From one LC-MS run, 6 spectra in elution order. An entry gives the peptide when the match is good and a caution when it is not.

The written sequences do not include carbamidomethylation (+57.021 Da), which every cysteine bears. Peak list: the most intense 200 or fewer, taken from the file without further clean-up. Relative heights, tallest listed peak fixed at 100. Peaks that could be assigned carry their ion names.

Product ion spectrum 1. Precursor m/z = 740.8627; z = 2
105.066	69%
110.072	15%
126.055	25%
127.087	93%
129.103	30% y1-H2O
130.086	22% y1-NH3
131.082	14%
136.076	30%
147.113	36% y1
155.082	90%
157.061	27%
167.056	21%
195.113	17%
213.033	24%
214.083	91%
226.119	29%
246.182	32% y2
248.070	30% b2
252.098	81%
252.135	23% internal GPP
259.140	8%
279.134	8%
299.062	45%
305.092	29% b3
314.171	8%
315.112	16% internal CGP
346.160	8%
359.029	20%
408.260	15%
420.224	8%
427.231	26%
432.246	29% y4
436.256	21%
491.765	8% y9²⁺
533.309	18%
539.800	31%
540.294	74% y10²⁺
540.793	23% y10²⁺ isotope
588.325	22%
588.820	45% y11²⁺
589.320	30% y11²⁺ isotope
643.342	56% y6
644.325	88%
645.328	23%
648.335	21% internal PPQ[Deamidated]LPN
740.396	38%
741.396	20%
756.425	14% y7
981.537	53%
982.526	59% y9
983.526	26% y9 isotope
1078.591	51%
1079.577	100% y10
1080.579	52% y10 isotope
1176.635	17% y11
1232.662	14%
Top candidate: SCGPPPQ[Deamidated]LPNGEVK 65%; alternatively SCGPPPQLPN[Deamidated]GEVK 35%
Same sequence; the site is what is uncertain.
Protein: Complement factor H (CFH, F7E3H8) | Residues: 637-650

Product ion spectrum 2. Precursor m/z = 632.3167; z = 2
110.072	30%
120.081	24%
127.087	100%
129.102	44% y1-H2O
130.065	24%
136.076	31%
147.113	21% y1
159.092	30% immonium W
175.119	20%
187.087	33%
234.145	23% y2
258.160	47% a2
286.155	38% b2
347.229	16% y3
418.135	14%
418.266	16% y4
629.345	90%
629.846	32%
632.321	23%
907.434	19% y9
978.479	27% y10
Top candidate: VWASSDAEALSK 99%
Matched intensity: 40% | Backbone bonds with an ion: 6 of 11 | Protein: Prothrombin (F2, F7BFJ1) | Residues: 236-247 | Peptide ends: one end was not made by the enzyme | Order not fixed by the main ion series: V1-W2, S4-E8

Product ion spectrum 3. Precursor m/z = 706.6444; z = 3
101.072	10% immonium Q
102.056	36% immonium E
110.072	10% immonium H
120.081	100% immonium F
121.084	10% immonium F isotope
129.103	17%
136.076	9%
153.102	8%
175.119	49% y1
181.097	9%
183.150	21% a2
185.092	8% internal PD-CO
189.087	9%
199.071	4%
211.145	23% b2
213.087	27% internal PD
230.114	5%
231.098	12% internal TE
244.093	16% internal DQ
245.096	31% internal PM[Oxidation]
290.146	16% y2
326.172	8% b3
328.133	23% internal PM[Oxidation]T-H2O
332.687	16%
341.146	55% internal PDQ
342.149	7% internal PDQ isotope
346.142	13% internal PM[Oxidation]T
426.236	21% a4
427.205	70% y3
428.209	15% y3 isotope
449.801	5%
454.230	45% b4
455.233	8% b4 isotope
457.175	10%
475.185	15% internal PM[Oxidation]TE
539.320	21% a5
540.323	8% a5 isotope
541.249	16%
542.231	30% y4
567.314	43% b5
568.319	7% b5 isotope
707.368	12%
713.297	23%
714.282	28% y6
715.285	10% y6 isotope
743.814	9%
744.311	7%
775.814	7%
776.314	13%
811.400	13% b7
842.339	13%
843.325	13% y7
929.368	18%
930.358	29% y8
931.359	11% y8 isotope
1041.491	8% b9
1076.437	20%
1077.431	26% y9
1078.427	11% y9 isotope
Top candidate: LPDQLPM[Oxidation]TEFSEGDN[Deamidated]HDR 75%; alternatively LPDQLP[Oxidation]MTEFSEGDN[Deamidated]HDR 20%
Same sequence; the site is what is uncertain.
Protein: Clusterin (CLU, Q29482) | Residues: 265-282

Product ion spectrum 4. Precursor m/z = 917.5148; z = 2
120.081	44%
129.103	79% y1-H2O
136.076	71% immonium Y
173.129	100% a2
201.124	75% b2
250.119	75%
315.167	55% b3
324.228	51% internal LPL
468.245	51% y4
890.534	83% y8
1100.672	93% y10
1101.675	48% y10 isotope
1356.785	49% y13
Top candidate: SINYGQAPLPLLVGYTK 90%
Matched intensity: 86% | Backbone bonds with an ion: 6 of 16 | Protein: Vitamin D-binding protein (GC, F6T0P6) | Residues: 178-194 | Peptide ends: one end was not made by the enzyme | Order not fixed by the main ion series: S1-I2, G5-A7, P8-L9, P10-V13, G14-K17

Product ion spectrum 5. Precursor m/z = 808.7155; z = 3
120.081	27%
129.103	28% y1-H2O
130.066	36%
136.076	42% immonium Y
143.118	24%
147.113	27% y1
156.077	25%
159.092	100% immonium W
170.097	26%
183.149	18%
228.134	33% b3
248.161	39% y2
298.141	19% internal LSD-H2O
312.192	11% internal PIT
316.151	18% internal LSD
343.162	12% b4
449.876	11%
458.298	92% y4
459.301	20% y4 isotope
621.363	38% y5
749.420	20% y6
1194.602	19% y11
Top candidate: GGLDWCNAGWLSDGSVQYPITK 90%
Matched intensity: 76% | Backbone bonds with an ion: 8 of 21 | Protein: Hyaluronan and proteoglycan link protein 1 (HAPLN1, Q28381) | Residues: 200-221 | Order not fixed by the main ion series: G1-L3, W5-L11, S12-V16, P19-I20

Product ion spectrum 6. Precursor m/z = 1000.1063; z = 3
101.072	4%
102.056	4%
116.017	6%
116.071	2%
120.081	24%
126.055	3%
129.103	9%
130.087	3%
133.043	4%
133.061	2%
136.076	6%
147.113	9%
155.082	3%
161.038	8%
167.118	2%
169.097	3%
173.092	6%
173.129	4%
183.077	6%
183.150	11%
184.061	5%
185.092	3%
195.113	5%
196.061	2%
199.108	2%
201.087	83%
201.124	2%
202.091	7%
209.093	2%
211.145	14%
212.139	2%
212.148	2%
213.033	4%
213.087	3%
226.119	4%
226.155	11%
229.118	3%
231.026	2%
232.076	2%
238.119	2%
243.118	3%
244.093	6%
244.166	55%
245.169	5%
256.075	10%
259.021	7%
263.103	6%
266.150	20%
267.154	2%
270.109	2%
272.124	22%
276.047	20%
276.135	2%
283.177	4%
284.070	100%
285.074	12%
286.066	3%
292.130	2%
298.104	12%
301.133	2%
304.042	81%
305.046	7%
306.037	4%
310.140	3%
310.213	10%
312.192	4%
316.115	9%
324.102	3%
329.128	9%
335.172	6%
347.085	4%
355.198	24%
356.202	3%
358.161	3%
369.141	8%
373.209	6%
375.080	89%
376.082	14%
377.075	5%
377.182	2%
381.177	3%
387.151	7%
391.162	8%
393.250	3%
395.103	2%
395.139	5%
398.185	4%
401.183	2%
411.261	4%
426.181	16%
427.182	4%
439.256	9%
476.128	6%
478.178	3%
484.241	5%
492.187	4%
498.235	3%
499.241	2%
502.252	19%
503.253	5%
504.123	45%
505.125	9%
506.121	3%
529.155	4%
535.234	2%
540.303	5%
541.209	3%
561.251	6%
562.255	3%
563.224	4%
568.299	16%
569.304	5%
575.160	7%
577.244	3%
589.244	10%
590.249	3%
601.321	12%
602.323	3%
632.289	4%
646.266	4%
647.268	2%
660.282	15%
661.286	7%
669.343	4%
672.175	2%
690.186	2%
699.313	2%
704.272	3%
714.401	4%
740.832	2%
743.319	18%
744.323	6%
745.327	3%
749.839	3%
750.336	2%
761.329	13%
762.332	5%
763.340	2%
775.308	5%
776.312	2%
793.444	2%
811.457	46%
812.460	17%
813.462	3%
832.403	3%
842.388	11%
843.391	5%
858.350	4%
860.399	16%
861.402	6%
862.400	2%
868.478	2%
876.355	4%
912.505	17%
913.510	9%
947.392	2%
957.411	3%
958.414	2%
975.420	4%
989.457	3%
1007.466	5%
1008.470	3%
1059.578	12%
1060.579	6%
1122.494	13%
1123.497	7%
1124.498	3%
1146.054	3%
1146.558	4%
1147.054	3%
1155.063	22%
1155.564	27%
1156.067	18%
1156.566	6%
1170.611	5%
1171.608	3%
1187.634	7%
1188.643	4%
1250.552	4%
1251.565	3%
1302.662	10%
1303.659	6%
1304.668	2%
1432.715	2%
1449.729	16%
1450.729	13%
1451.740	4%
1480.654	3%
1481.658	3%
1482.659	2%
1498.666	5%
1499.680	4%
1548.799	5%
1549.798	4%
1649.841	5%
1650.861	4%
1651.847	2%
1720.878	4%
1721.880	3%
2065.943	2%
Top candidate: unassigned

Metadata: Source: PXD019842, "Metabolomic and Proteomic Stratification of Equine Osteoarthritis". Origin (species): Equus caballus. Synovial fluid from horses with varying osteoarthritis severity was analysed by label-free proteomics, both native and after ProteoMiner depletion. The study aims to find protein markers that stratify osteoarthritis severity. Enzyme used for proteolysis: trypsin. Mass spectrometer: Q Exactive.